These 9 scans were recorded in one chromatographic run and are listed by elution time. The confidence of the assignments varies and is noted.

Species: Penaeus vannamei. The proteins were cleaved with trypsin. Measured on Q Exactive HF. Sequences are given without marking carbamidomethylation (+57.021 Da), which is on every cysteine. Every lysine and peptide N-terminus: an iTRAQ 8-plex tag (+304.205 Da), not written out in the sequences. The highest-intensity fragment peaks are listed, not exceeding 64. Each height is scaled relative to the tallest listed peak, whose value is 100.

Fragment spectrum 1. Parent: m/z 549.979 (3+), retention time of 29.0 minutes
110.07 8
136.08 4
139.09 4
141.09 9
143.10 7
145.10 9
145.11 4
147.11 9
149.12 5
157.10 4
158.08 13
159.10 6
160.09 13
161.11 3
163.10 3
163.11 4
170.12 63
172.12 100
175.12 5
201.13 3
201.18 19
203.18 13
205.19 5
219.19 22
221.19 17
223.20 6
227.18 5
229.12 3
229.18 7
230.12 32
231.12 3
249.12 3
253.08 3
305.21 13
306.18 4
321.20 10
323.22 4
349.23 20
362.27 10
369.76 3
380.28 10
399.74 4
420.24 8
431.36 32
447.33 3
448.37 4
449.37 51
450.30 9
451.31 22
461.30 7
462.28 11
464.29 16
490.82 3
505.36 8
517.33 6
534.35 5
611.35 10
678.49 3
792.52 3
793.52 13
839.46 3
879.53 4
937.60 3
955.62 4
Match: unidentified

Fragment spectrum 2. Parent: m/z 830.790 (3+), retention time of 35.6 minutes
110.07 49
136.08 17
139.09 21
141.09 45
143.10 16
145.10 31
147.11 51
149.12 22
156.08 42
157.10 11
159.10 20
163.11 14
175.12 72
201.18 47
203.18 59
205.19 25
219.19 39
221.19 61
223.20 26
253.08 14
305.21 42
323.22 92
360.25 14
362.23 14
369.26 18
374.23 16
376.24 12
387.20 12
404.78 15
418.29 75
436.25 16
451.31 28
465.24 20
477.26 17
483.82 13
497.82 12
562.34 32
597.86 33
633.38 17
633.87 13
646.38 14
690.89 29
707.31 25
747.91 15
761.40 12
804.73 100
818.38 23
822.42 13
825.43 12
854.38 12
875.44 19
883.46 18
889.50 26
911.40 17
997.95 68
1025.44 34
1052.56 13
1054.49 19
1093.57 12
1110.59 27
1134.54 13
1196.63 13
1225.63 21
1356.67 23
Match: KAWEAAN[Deamidated]NITVEELHR (confidence 0.98)
Explained intensity: 21%
Cleavages seen: 10 of 15
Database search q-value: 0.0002
Protein match: Septin (C7M84_019190, A0A3R7PEA4)
Position in protein: 359-374
Stretches of unproven order: T10-H15
Labelled peaks: y1 (175.12) | H immonium (110.07) | b5++ (597.86) | b4++ (562.34) | b7++ (690.89) | y9 (1110.59) | y10 (1225.63) | b1++ (369.26) | y7 (883.46) | b6++ (633.38) | b2++ (404.78) | b8++ (747.91) | y9-NH3 (1093.57) | b3++ (497.82)

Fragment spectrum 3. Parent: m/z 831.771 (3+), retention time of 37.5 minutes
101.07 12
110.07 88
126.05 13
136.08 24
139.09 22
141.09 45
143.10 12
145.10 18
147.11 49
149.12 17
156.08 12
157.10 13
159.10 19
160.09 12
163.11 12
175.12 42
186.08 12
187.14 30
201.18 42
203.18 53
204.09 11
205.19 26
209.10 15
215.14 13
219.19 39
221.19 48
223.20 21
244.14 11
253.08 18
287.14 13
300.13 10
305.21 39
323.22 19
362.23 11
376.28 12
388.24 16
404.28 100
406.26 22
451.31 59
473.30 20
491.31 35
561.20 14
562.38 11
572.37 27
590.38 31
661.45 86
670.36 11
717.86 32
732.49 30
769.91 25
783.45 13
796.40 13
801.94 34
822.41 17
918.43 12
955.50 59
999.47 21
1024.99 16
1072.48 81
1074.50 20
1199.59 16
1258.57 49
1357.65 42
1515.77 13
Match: TYTLGDPN[Deamidated]N[Deamidated]NDLHAPIK (confidence 0.25); else TYTLGDPNN[Deamidated]N[Deamidated]DLHAPIK (confidence 0.25); else TYTLGDPN[Deamidated]NN[Deamidated]DLHAPIK (confidence 0.20)
Labelled peaks, assuming the first: H immonium (110.07) | y3 (661.45) | y1 (451.31) | b6 (955.50) | y4 (732.49) | y11++ (769.91) | Y immonium (136.08) | b1 (406.26) | b4 (783.45) | b3 (670.36)

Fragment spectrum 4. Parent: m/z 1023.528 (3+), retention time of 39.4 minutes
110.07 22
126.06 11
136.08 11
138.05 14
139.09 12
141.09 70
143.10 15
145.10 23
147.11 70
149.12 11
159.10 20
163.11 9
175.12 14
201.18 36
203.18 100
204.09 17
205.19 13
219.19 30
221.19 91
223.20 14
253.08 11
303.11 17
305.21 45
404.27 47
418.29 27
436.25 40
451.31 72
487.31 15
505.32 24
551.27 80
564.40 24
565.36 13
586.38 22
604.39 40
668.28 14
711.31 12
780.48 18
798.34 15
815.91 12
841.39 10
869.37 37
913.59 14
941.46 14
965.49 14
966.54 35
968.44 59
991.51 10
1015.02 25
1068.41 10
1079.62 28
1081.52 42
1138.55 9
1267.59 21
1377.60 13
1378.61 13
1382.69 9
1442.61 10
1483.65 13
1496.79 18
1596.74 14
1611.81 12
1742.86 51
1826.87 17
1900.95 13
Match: IADVECRPVGGGDVEAVVTCDNK (confidence 0.65)
Labelled peaks: y1 (451.31) | b1 (418.29) | b17++ (1015.02) | b16++ (965.49) | y5 (941.46) | y2 (565.36) | b13++ (815.91)

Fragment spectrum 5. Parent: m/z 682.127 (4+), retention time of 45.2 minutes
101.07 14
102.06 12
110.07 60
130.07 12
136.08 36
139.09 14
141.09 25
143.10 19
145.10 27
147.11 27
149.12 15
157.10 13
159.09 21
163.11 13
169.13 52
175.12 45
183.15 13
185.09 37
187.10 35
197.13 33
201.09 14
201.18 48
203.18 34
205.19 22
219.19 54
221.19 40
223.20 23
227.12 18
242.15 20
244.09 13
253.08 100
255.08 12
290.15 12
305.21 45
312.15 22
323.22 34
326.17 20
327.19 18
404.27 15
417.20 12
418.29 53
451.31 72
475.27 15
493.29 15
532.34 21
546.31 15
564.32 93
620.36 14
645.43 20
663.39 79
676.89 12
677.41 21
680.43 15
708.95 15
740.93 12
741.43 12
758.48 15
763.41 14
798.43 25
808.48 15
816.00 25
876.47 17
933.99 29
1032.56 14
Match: STAVPVN[Deamidated]GVDQLQDFELKR (confidence 0.98)
Explained intensity: 25%
Cleavages seen: 10 of 18
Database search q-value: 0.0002
Protein match: Putative cadherin-23-like (C7M84_004532, A0A3R7QF57)
Position in protein: 170-188
Stretches of unproven order: S1-T2, P5-V6, G8-V9, Q13-K18
Labelled peaks: b3 (564.32) | b4 (663.39) | y1 (175.12) | y13++ (933.99) | y10++ (798.43) | int. PVN[Deamidated] (312.15) | y12++ (876.47) | b3-H2O (546.31) | b2 (493.29) | b2-H2O (475.27) | y7++ (620.36) | Q immonium (101.07) | y8++ (676.89) | y9++ isotope (741.43) | E immonium (102.06) | y9++ (740.93)

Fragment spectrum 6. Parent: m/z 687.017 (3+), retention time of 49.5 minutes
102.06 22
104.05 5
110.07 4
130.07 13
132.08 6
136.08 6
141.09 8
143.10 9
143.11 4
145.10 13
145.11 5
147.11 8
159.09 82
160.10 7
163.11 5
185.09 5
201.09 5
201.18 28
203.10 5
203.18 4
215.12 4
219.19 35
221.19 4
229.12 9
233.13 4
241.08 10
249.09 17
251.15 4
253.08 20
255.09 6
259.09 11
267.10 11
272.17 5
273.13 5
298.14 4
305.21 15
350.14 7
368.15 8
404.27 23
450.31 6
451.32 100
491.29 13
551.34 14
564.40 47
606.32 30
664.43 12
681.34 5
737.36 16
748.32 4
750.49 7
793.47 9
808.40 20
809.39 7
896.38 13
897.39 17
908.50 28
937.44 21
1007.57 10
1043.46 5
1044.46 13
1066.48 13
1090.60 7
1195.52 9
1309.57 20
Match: WDMAEEENWIK (confidence 0.99)
Explained intensity: 49%
Cleavages seen: 10 of 10
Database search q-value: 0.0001
Protein match: Spectrin beta chain (C7M84_024728, A0A423U089)
Position in protein: 640-650
Stretches of unproven order: none
Labelled peaks: y1 (451.32) | W immonium (159.09) | y2 (564.40) | b2 (606.32) | E immonium (102.06) | b5 (937.44) | b8 (1309.57) | b4 (808.40) | b3 (737.36) | b6 (1066.48) | b1 (491.29) | int. EE (259.09) | int. EE-H2O (241.08) | b7 (1195.52) | W immonium isotope (160.10) | M immonium (104.05) | precursor-NH3+++ (681.34) | int. AE (201.09)

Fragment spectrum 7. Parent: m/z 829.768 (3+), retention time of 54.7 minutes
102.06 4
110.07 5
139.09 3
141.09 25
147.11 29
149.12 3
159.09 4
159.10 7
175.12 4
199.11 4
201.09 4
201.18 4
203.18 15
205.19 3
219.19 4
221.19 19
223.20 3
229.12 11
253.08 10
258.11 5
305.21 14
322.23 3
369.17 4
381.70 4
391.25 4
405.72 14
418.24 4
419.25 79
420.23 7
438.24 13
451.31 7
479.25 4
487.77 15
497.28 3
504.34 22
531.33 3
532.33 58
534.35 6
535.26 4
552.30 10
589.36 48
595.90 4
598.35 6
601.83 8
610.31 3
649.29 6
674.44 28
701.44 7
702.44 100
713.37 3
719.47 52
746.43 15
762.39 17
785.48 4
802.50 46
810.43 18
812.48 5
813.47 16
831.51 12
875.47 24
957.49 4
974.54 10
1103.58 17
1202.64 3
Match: DDNLIVEVAEGAFPDM[Oxidation]K (confidence 0.99)
Explained intensity: 18%
Cleavages seen: 12 of 16
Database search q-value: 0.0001
Protein match: U2 snRNP-associated SURP motif-containing protein (C7M84_024717, A0A3R7PTF3)
Position in protein: 1051-1067
Stretches of unproven order: N3-L4, A9-A12
Labelled peaks: b5 (875.47) | y4 (810.43) | b7 (1103.58) | b4 (762.39) | y4-CH4SO (746.43) | y4++ (405.72) | b6 (974.54) | y1 (451.31) | b1 (420.23) | y2 (598.35) | y2-CH4SO (534.35) | y5 (957.49) | b2 (535.26) | E immonium (102.06) | y5++ (479.25) | b8 (1202.64) | y3 (713.37)

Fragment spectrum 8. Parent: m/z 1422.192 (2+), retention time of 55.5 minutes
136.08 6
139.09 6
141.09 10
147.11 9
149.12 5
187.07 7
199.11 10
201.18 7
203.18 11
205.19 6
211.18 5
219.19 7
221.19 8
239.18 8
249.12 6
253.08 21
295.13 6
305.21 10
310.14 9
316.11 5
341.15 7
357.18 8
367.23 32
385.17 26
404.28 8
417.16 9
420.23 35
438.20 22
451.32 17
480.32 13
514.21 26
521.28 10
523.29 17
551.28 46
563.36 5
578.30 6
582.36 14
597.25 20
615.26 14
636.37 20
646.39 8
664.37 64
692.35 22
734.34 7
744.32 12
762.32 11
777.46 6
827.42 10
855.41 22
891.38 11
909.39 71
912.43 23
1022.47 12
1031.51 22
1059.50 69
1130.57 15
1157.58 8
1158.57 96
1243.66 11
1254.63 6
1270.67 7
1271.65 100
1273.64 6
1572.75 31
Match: DTGNYGFVLPPDQIIPTGEETFE (confidence 0.99)
Explained intensity: 71%
Cleavages seen: 12 of 22
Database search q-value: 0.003
Protein match: Carboxypeptidase B (C7M84_024973, A0A3R7SYN4)
Position in protein: 191-213
Stretches of unproven order: P10-I14, P16-T21, F22-E23
Labelled peaks: b9 (1271.65) | b8 (1158.57) | y8 (909.39) | b7 (1059.50) | int. PPDQII (664.37) | int. PPDQI (551.28) | b1 (420.23) | y14 (1572.75) | int. PTGEE (514.21) | int. PTGE (385.17) | b6 (912.43) | int. PPDQ (438.20) | a7 (1031.51) | b4 (692.35) | b5 (855.41) | a8 (1130.57) | int. PTGEET (615.26) | y9 (1022.47) | a9 (1243.66) | y8-H2O (891.38) | a5 (827.42) | int. PT (199.11) | b2 (521.28) | int. PPD (310.14) | int. TGEE (417.16) | int. GE (187.07) | int. PDQ (341.15) | y2 (295.13) | Y immonium (136.08) | b9-NH3 (1254.63) | b3 (578.30) | int. TF (249.12) | int. GEE (316.11)

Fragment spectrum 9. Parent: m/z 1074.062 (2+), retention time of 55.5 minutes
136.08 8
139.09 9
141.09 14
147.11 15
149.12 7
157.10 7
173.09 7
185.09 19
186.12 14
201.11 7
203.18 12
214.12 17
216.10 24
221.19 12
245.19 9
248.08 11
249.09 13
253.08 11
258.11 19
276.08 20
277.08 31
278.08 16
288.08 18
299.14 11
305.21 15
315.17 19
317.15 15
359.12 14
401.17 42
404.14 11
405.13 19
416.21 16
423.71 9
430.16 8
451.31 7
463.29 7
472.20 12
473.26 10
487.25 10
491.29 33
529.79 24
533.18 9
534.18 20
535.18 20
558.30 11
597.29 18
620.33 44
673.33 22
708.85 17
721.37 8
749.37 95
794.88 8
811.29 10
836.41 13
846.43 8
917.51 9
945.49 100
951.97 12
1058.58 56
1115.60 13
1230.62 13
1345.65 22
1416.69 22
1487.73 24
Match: WEEPVLGDDAATTNVIL (confidence 0.99)
Explained intensity: 53%
Cleavages seen: 12 of 16
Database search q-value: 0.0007
Protein match: Uncharacterized protein (C7M84_007383, A0A3R7QPS5)
Position in protein: 382-398
Stretches of unproven order: T12-V15
Labelled peaks: b5 (945.49) | b3 (749.37) | b6 (1058.58) | b2 (620.33) | int. LGDD (401.17) | b1 (491.29) | b11 (1487.73) | b9 (1345.65) | b10 (1416.69) | int. DAA (258.11) | int. TNV (315.17) | int. GDD (288.08) | int. PVLGDD (597.29) | int. TTNV (416.21) | int. TTN (317.15) | int. GDDA (359.12) | b8 (1230.62) | b7 (1115.60) | int. TTN-H2O (299.14) | y2 (245.19) | b4 (846.43) | a3 (721.37) | a1 (463.29)